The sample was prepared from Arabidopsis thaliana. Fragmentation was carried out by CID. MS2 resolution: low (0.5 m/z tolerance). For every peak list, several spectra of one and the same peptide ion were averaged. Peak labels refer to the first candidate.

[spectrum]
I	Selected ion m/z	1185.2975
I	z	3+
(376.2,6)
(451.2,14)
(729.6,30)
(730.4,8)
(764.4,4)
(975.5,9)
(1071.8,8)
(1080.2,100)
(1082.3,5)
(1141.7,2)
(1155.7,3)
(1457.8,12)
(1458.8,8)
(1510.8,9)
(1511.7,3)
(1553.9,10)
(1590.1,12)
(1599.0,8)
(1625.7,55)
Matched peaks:
b1 376.2
y1 451.2
b11(2+) 729.6
b7 or y16-18(2+) 975.5
b17(2+) 1080.2
b11 1457.8
b11 M+1 1458.8
y12 1510.8
y12 M+1 1511.7
y27(2+) 1590.1
Call: [iTRAQ8plex]-AC[Carbamidomethyl]GAVIVNRPDELQESDIGTGAGLFEVK[iTRAQ8plex] [60%]